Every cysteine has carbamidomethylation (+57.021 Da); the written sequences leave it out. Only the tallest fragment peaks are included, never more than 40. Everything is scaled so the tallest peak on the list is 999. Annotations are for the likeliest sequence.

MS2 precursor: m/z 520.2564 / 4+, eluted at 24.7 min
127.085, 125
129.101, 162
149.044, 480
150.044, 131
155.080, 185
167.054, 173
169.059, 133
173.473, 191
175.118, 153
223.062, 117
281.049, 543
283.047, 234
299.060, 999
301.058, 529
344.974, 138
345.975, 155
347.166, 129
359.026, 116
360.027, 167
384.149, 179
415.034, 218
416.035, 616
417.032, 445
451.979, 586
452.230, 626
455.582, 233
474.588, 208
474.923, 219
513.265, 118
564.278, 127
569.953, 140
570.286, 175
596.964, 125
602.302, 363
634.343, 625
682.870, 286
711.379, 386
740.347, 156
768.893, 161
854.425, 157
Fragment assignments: 452.230: y19++++ iso1; 634.343: y13++; 451.979: y19++++; 711.379: y15++; 602.302: y19+++; 682.870: y14++; 455.582: y14+++; 474.923: y15+++ iso1; 474.588: y15+++; 384.149: internal PGND; 570.286: y18+++ iso1; 768.893: y16++; 854.425: y18++; 175.118: y1; 569.953: y18+++; 169.059: b2-H2O; 347.166: y3
Call: EGSPGNDGPPGRP[+15.9949]GAAGLKGDR
P(correct): 20%
Next best: EGSPGNDGPP[+15.9949]GRPGAAGLKGDR (prob. 20%)
The site of the modification is ambiguous.

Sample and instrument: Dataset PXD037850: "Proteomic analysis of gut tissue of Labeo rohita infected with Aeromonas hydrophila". Species: Labeo rohita. Conditions of this sample: material: intestine tissue; treatment: vehicle (PBS injection); time: 48 hours post infection. The sample was digested using trypsin. The spectra come from Orbitrap Fusion, and fragmentation was by HCD.